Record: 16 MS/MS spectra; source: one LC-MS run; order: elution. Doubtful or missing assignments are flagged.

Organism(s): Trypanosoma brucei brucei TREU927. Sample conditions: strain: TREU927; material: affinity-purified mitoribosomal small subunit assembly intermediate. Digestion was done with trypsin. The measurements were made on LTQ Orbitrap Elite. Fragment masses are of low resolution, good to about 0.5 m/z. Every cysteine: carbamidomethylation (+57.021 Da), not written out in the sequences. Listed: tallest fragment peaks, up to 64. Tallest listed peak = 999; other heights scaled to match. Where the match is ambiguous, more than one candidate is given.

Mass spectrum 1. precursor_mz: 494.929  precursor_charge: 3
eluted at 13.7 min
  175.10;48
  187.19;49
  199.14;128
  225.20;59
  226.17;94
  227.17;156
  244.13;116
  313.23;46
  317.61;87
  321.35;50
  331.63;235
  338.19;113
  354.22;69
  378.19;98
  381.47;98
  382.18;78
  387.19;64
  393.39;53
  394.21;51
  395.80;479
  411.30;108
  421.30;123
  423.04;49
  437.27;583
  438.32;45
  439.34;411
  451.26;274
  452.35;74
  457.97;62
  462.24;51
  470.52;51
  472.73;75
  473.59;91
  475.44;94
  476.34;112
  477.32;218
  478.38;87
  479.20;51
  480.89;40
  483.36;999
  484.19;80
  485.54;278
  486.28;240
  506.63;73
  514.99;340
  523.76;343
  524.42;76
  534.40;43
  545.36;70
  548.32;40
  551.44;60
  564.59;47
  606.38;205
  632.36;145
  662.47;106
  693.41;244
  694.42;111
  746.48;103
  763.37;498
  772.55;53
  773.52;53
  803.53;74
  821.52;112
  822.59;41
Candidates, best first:
1) SHLVPQQSMSAVAK, probability 99%
Mods: none; Share of listed intensity explained: 40%; Precursor neutral mass: 1481.765 Da; Order not shown by the fragments: S1-H2, M9-S10, A11-K14
Ion assignments: 606.38: y(6); 693.41: y(7); 821.52: y(8); 411.30: y(8)(2+); 523.76: y(10)(2+); 225.20: b(2); 338.19: b(3); 437.27: b(4); 534.40: b(5); 662.47: b(6); 331.63: b(6)(2+); 395.80: b(7)(2+); 439.34: b(8)(2+); 548.32: b(10)(2+); 514.99: y(10)-H2O(2+); 475.44: y(9)(2+) or y(5); 438.32: b(4) isotope; 694.42: y(7) isotope; 822.59: y(8) isotope

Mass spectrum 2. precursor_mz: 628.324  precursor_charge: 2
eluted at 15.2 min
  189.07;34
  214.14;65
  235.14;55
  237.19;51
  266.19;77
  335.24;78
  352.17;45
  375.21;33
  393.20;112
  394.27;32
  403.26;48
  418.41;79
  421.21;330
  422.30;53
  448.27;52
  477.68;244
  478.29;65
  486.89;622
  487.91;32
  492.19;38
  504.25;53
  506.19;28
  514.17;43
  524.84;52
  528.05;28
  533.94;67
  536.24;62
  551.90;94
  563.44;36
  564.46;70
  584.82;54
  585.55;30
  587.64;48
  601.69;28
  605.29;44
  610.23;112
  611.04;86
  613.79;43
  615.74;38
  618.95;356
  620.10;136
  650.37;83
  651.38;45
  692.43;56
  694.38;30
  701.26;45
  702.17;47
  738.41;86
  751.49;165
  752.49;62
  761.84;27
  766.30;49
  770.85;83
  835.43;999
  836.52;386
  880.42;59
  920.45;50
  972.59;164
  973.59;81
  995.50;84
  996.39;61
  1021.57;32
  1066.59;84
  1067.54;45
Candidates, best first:
1) SPVHPSSFIER, probability 99%
Mods: none; Share of listed intensity explained: 58%; Precursor neutral mass: 1254.633 Da; Order not shown by the fragments: P2-V3, F8-R11
Ion assignments: 564.46: y(4); 738.41: y(6); 835.43: y(7); 972.59: y(8); 486.89: y(8)(2+); 584.82: y(10)(2+); 421.21: b(4); 605.29: b(6); 692.43: b(7); 477.68: y(8)-H2O(2+); 266.19: b(3)-H2O; 403.26: b(4)-H2O; 393.20: a(4); 618.95: precursor-H2O(2+); 422.30: b(4) isotope; 836.52: y(7) isotope; 973.59: y(8) isotope

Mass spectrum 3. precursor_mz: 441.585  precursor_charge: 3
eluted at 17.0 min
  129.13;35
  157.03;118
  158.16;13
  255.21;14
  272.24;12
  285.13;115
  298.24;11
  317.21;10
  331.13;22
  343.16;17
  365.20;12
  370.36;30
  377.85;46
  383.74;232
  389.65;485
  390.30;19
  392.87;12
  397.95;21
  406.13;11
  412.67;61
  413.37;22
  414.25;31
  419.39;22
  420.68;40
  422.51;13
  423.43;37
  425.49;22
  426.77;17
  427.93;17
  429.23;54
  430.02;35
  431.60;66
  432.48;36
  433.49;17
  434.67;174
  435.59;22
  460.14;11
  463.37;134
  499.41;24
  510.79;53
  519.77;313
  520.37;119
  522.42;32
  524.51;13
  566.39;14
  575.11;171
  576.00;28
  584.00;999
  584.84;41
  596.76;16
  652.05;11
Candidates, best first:
1) GVQLTYSGTIKR, probability 99%
Mods: none; Share of listed intensity explained: 63%; Precursor neutral mass: 1321.733 Da; Order not shown by the fragments: G1-V2, S7-R12
Ion assignments: 331.13: y(6)(2+); 412.67: y(7)(2+); 463.37: y(8)(2+); 519.77: y(9)(2+); 584.00: y(10)(2+); 389.65: y(10)(3+); 157.03: b(2); 285.13: b(3); 129.13: a(2); 575.11: b(11)(2+) or y(10)-H2O(2+)

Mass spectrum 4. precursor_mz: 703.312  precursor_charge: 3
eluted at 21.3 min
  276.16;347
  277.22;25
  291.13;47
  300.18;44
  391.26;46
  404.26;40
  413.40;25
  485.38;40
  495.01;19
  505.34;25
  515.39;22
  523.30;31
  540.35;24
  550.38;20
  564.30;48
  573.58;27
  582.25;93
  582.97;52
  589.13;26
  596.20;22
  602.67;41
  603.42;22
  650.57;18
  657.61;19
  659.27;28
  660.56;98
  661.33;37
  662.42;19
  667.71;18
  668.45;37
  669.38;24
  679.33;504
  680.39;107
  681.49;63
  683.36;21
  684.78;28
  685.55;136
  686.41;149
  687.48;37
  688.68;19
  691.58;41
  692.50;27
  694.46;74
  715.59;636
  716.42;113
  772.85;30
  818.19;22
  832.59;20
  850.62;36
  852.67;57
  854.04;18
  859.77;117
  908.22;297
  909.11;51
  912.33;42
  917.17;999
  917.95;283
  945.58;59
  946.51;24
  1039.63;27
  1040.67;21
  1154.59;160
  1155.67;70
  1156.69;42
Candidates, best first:
1) ERYDDVRGGDIYYDDTR, probability 99%
Mods: none; Share of listed intensity explained: 60%; Precursor neutral mass: 2106.914 Da; Order not shown by the fragments: R2-D4, V6-D10, I11-D14, T16-R17
Ion assignments: 276.16: y(2); 391.26: y(3); 945.58: y(7); 715.59: y(12)(2+); 772.85: y(13)(2+); 660.56: y(16)(3+); 564.30: b(4); 679.33: b(5); 582.25: b(10)(2+); 859.77: b(14)(2+); 917.17: b(15)(2+); 908.22: b(15)-H2O(2+); 680.39: b(5) isotope; 946.51: y(7) isotope

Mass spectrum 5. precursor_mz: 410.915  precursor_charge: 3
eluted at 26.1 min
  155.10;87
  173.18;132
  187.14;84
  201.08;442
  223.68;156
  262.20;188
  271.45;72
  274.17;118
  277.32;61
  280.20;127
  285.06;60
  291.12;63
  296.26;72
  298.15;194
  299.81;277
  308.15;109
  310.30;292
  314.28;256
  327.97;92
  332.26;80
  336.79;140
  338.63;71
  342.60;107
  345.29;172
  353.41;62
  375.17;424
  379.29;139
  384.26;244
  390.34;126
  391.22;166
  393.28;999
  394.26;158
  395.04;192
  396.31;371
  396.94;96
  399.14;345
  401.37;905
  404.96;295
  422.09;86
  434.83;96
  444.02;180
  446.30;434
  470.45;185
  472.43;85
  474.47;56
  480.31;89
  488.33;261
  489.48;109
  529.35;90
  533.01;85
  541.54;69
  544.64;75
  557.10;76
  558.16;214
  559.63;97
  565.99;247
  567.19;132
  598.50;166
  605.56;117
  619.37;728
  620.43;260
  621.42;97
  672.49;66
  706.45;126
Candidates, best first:
1) LRPFTGLTAVR, probability 99%
Mods: none; Share of listed intensity explained: 19%; Precursor neutral mass: 1229.723 Da; Order not shown by the fragments: L1-T5, V10-R11
Ion assignments: 274.17: y(2); 345.29: y(3); 446.30: y(4); 280.20: y(5)(2+); 308.15: b(5)(2+); 672.49: b(6); 336.79: b(6)(2+); 393.28: b(7)(2+); 444.02: b(8)(2+)

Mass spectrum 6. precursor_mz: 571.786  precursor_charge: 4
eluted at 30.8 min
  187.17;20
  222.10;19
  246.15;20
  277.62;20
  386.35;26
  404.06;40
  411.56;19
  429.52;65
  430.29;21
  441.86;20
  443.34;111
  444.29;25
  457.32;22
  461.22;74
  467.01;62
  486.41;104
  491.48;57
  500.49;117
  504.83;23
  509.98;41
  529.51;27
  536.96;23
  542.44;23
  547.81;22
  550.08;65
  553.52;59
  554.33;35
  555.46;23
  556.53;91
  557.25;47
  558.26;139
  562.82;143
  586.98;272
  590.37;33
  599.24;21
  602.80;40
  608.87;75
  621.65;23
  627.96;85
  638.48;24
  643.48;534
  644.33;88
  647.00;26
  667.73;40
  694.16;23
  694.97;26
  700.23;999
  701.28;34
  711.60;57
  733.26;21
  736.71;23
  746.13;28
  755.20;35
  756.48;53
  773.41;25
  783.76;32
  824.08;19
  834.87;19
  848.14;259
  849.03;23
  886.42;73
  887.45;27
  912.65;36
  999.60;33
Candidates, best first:
1) SVGREDELLIGPHDAGYGVDGK, probability 99%
Mods: none; Share of listed intensity explained: 48%; Precursor neutral mass: 2283.115 Da; Order not shown by the fragments: S1-E7, P12-K22
Ion assignments: 558.26: y(11)(2+); 586.98: y(12)(2+); 643.48: y(13)(2+); 773.41: b(7); 886.42: b(8); 999.60: b(9); 500.49: b(9)(2+); 457.32: y(5)-H2O; 700.23: y(14)(2+) or y(20)(3+); 887.45: b(8) isotope

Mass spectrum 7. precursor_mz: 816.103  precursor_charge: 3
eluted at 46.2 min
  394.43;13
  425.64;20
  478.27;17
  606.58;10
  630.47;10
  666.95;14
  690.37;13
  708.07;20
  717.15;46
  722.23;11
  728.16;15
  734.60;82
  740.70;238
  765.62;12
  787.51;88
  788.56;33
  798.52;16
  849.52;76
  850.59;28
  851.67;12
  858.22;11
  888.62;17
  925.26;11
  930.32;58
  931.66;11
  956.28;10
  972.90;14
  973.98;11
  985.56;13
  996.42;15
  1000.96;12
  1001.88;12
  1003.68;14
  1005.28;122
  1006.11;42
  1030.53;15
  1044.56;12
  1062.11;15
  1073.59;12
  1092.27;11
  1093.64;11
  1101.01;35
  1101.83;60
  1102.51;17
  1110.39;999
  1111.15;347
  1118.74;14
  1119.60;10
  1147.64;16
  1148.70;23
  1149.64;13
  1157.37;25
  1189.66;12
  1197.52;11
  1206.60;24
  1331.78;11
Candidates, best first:
1) VQPLPSLHANSLADDTPLVTTTR, probability 90%
Mods: none; Share of listed intensity explained: 56%; Precursor neutral mass: 2445.287 Da; Order not shown by the fragments: V1-Q2, P3-L4, P5-T16, P17-R23
Ion assignments: 787.51: y(7); 1005.28: y(19)(2+); 1110.39: y(21)(2+); 740.70: y(21)(3+); 1101.01: y(21)-H2O(2+); 734.60: y(21)-H2O(3+); 788.56: y(7) isotope

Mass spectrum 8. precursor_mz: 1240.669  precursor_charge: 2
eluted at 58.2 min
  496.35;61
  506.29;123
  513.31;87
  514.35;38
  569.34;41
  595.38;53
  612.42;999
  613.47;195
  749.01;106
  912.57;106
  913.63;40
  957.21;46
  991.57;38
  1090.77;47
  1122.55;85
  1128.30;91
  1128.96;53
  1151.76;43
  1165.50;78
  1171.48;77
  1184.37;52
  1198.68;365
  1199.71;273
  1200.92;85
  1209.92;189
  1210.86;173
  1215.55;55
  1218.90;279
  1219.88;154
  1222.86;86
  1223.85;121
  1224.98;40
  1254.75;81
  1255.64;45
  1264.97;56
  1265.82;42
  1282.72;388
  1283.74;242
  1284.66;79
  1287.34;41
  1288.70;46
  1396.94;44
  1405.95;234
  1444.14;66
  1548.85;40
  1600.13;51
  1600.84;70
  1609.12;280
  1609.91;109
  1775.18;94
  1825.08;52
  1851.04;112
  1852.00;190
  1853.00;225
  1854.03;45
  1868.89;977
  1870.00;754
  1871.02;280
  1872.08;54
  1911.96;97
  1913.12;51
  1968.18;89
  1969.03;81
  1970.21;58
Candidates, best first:
1) RPTLTPPVAGYEPGFGLDVPQLR, probability 60%
Precursor neutral mass: 2479.323 Da
Ion assignments: 513.31: y(4); 612.42: y(5); 1198.68: y(11); 1911.96: y(18); 569.34: b(5); 1282.72: b(12); 1868.89: b(18); 1968.18: b(19); 496.35: y(4)-NH3; 595.38: y(5)-NH3; 1600.84: y(15)-H2O; 1851.04: b(18)-H2O; 1852.00: b(18)-NH3; 1254.75: a(12); 514.35: y(4) isotope; 613.47: y(5) isotope; 1199.71: y(11) isotope; 1283.74: b(12) isotope; 1853.00: b(18)-NH3 isotope; 1870.00: b(18) isotope; 1913.12: y(18) isotope; 1969.03: b(19) isotope

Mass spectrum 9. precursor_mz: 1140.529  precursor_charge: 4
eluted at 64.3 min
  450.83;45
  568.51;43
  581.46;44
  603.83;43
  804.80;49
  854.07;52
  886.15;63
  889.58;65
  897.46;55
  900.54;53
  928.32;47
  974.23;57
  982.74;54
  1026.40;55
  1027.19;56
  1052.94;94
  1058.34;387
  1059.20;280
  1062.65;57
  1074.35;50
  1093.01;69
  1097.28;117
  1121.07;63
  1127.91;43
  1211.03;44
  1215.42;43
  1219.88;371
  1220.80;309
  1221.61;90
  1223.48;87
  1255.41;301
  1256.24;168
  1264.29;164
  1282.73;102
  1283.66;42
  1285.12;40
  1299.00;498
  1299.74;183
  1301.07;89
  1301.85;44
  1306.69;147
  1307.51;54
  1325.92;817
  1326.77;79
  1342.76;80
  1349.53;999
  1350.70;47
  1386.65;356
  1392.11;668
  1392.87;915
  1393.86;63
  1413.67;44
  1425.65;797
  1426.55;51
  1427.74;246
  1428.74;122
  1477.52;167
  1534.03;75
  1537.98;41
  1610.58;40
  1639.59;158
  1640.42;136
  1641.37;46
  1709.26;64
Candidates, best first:
1) TGQVEAGQCTLHPDIVAWSAYCPSCSWRPNMVPIAEEVSR, probability 90%
Mods: only the fixed ones; Share of listed intensity explained: 30%; Precursor neutral mass: 4558.087 Da; Order not shown by the fragments: T1-H12, P13-V16, Y21-C22, P23-C25, S26-V32, P33-R40
Ion assignments: 900.54: y(8); 450.83: y(8)(2+); 886.15: y(15)(2+); 1058.34: y(18)(2+); 1219.88: y(20)(2+); 1255.41: y(21)(2+); 1299.00: y(22)(2+); 928.32: y(23)(3+); 1639.59: y(28)(2+); 1282.73: b(12); 854.07: b(16)(2+); 889.58: b(17)(2+); 1223.48: b(22)(2+); 1477.52: b(14)-NH3; 1052.94: b(20)-NH3(2+) or b(20)-H2O(2+); 1392.11: y(23)(2+) or y(36)(3+); 1283.66: b(12) isotope

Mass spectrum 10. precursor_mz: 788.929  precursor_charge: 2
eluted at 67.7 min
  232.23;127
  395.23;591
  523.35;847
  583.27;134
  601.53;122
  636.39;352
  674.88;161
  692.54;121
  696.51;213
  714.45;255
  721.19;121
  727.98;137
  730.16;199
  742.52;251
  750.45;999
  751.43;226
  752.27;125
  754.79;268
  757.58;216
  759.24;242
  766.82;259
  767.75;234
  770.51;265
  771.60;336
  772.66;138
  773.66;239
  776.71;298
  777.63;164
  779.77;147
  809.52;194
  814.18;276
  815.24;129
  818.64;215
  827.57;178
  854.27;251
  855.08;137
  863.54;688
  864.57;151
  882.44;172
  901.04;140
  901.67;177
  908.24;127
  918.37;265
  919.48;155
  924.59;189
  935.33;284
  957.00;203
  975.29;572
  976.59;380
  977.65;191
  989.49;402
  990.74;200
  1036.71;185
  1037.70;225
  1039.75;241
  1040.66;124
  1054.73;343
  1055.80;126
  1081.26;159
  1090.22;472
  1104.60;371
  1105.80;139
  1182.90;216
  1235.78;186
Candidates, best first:
1) EVLMQLLNIQYGR, probability 99%
Mods: none; Share of listed intensity explained: 45%; Precursor neutral mass: 1575.843 Da; Order not shown by the fragments: E1-V2, G12-R13
Ion assignments: 232.23: y(2); 395.23: y(3); 523.35: y(4); 636.39: y(5); 750.45: y(6); 863.54: y(7); 976.59: y(8); 1104.60: y(9); 1235.78: y(10); 674.88: y(11)(2+); 714.45: b(6); 827.57: b(7); 1054.73: b(9); 583.27: b(5)-H2O; 696.51: b(6)-H2O; 809.52: b(7)-H2O; 924.59: b(8)-NH3; 1036.71: b(9)-H2O; 1037.70: b(9)-NH3; 751.43: y(6) isotope; 864.57: y(7) isotope; 977.65: y(8) isotope; 1055.80: b(9) isotope

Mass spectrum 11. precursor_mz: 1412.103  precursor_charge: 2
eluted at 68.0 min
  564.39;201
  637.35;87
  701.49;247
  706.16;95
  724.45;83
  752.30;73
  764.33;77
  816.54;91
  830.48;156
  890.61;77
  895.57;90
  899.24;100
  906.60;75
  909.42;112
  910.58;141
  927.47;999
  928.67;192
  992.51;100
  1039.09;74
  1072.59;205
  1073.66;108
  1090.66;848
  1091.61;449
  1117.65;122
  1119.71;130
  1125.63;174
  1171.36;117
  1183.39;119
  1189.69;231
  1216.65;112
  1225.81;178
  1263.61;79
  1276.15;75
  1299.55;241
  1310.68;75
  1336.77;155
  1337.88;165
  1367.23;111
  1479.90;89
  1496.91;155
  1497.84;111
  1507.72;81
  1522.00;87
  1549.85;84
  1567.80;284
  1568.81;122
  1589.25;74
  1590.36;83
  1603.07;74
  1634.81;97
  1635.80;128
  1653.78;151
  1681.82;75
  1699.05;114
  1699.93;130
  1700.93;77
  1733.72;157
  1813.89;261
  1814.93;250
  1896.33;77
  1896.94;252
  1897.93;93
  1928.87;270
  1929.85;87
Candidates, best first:
1) LLFSGFDDDDMACFVYPEHSSDAGK, probability 99%
Mods: only the fixed ones; Share of listed intensity explained: 65%; Precursor neutral mass: 2822.191 Da; Order not shown by the fragments: L1-F3, S4-D8, S20-K25
Ion assignments: 564.39: y(6); 701.49: y(7); 830.48: y(8); 927.47: y(9); 1090.66: y(10); 1189.69: y(11); 1336.77: y(12); 1496.91: y(13); 1567.80: y(14); 1813.89: y(16); 1928.87: y(17); 1225.81: y(22)(2+); 895.57: b(8); 1125.63: b(10); 1634.81: b(14); 1733.72: b(15); 1896.94: b(16); 910.58: y(9)-NH3; 1072.59: y(10)-H2O; 1549.85: y(14)-H2O; 1681.82: y(15)-NH3; 1216.65: y(22)-H2O(2+); 992.51: b(9)-H2O; 1073.66: y(10)-H2O isotope; 1091.61: y(10) isotope; 1497.84: y(13) isotope; 1568.81: y(14) isotope; 1814.93: y(16) isotope; 1897.93: b(16) isotope; 1929.85: y(17) isotope

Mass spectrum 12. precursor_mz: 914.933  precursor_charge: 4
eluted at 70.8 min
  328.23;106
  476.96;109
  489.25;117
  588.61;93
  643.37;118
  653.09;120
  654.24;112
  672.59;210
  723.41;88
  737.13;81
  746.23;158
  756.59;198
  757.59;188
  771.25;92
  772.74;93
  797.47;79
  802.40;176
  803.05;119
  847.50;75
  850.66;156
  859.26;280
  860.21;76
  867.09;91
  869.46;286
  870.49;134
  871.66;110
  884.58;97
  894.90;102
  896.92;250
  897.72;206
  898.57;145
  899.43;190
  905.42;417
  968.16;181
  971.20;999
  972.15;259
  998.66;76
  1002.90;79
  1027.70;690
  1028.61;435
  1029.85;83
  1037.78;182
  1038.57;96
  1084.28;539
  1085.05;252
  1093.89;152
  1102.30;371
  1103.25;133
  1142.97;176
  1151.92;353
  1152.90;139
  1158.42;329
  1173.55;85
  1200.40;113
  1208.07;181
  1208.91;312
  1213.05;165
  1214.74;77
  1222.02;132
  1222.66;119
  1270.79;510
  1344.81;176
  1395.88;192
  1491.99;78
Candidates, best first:
1) RGQFPGLLTEDEFLLMCEESEHIRDAYAMAK, probability 99%
Mods: only the fixed ones; Share of listed intensity explained: 42%; Precursor neutral mass: 3655.703 Da; Order not shown by the fragments: R1-F4, P5-G6, T9-D11, C17-S20, E21-K31
Ion assignments: 653.09: y(11)(2+); 905.42: y(15)(2+); 971.20: y(16)(2+); 1027.70: y(17)(2+); 1084.28: y(18)(2+); 1222.02: y(20)(2+); 968.16: y(24)(3+); 489.25: b(4); 643.37: b(6); 756.59: b(7); 869.46: b(8); 1214.74: b(11); 672.59: b(12)(2+); 802.40: b(14)(2+); 859.26: b(15)(2+); 1270.79: y(21)-H2O(2+); 847.50: y(21)-H2O(3+); 870.49: b(8) isotope

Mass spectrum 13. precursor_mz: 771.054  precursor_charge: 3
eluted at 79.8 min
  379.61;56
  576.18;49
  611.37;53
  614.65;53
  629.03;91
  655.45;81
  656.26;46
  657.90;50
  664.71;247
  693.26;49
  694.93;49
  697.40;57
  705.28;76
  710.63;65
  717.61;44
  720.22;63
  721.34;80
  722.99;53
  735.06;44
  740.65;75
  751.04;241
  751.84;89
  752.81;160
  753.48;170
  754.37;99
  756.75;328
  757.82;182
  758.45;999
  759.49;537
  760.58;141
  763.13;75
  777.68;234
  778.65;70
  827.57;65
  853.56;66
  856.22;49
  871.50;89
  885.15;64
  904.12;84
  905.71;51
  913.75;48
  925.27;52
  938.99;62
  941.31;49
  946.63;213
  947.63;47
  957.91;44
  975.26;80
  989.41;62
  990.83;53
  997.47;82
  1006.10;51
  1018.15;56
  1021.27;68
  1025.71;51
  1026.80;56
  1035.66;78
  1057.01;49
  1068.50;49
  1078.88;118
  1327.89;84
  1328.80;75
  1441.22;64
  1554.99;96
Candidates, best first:
1) SNEGNVLSGGDILALIPYYCR, probability 90%
Mods: only the fixed ones; Share of listed intensity explained: 39%; Precursor neutral mass: 2310.140 Da; Order not shown by the fragments: S1-N5, L7-L13, P17-R21
Ion assignments: 758.45: y(5); 871.50: y(6); 856.22: y(15)(2+); 905.71: y(16)(2+); 629.03: b(13)(2+); 1327.89: b(14); 664.71: b(14)(2+); 777.68: b(16)(2+); 853.56: y(6)-H2O; 697.40: b(7)-NH3; 655.45: b(14)-H2O(2+); 759.49: y(5) isotope; 1328.80: b(14) isotope

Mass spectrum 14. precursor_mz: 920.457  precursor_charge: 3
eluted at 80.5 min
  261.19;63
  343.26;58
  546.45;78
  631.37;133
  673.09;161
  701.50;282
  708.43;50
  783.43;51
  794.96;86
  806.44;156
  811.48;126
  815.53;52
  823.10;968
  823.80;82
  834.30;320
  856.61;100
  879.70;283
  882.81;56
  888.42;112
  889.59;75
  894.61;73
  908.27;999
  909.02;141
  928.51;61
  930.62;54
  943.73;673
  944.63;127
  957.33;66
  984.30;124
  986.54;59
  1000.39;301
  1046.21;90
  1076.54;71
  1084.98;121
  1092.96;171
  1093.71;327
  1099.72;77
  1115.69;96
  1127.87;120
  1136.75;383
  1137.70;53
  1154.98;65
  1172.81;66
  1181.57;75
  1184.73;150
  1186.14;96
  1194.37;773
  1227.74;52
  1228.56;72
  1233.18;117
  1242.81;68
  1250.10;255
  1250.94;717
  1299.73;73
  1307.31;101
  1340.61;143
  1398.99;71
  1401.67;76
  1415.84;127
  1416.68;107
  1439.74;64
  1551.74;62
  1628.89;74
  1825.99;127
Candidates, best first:
1) FLINSGELAGLGWGPLWHASSDFER, probability 99%
Mods: none; Share of listed intensity explained: 53%; Precursor neutral mass: 2758.349 Da; Order not shown by the fragments: F1-L2, I3-N4, G6-E7, P15-H18, A19-D22, E24-R25
Ion assignments: 811.48: y(7); 673.09: y(11)(2+); 1401.67: y(12); 701.50: y(12)(2+); 823.10: y(14)(2+); 879.70: y(15)(2+); 908.27: y(16)(2+); 943.73: y(17)(2+); 1000.39: y(18)(2+); 1092.96: y(20)(2+); 1136.75: y(21)(2+); 1250.10: y(23)(2+); 261.19: b(2); 1115.69: b(11); 1172.81: b(12); 1415.84: b(14); 708.43: b(14)(2+); 1154.98: b(22)(2+); 1228.56: b(23)(2+); 1184.73: y(22)-H2O(2+); 928.51: b(9)-NH3; 1340.61: b(13)-H2O; 1127.87: y(21)-H2O(2+) or y(21)-NH3(2+); 1416.68: b(14) isotope

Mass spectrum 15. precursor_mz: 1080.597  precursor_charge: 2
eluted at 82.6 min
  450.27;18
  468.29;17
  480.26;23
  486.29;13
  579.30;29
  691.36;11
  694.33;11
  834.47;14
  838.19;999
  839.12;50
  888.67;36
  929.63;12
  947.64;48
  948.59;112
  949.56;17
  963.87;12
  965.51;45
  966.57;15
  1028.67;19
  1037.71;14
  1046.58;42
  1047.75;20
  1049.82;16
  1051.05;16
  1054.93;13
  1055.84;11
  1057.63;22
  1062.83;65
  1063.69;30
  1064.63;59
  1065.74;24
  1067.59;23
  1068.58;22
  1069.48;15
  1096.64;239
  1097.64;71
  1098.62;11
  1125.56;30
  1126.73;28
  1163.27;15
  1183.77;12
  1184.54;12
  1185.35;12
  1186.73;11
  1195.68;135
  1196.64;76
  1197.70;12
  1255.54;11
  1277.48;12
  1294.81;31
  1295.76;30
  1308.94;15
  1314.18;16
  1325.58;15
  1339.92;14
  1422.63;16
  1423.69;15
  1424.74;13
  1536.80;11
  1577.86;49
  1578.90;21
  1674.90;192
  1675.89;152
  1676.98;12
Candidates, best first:
1) LGITTPPWVVPAYAYVLGSR, probability 90%
Mods: none; Share of listed intensity explained: 76%; Precursor neutral mass: 2159.179 Da; Order not shown by the fragments: L1-T4, P7-W8, P11-R20
Ion assignments: 1096.64: y(10); 1195.68: y(11); 1294.81: y(12); 1577.86: y(14); 1674.90: y(15); 838.19: y(15)(2+); 888.67: y(16)(2+); 965.51: b(9); 1064.63: b(10); 947.64: b(9)-H2O; 948.59: b(9)-NH3; 1046.58: b(10)-H2O; 949.56: b(9)-NH3 isotope; 966.57: b(9) isotope; 1047.75: b(10)-H2O isotope; 1065.74: b(10) isotope; 1097.64: y(10) isotope; 1196.64: y(11) isotope; 1295.76: y(12) isotope; 1578.90: y(14) isotope; 1675.89: y(15) isotope

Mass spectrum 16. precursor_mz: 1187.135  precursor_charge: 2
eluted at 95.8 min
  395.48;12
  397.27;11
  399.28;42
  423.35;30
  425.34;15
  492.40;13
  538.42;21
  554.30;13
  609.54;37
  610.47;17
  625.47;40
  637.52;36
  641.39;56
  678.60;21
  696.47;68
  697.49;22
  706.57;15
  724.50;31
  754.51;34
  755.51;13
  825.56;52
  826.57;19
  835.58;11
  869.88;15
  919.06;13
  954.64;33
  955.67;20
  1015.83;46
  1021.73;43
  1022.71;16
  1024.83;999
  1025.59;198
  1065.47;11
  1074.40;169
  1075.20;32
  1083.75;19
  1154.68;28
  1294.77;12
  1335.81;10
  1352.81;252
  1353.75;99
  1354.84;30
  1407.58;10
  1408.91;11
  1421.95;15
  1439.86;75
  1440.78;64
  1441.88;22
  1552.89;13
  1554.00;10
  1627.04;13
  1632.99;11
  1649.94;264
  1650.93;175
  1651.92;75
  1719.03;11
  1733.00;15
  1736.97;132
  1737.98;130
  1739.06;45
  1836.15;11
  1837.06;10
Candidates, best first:
1) LLVPDVSPLSPTAESLLSMFEK, probability 99%
Mods: none; Share of listed intensity explained: 77%; Precursor neutral mass: 2372.255 Da; Order not shown by the fragments: P4-D5, P8-L9, P11-T12, A13-E14, S15-L16, S18-K22
Ion assignments: 641.39: y(5); 754.51: y(6); 954.64: y(8); 1154.68: y(10); 1352.81: y(12); 1439.86: y(13); 1649.94: y(15); 825.56: y(15)(2+); 1736.97: y(16); 1024.83: y(19)(2+); 1074.40: y(20)(2+); 538.42: b(5); 637.52: b(6); 724.50: b(7); 1021.73: b(10); 1719.03: y(16)-H2O; 1015.83: y(19)-H2O(2+); 706.57: b(7)-H2O; 609.54: a(6); 696.47: a(7); 755.51: y(6) isotope; 955.67: y(8) isotope; 1022.71: b(10) isotope; 1353.75: y(12) isotope; 1440.78: y(13) isotope; 1650.93: y(15) isotope; 1737.98: y(16) isotope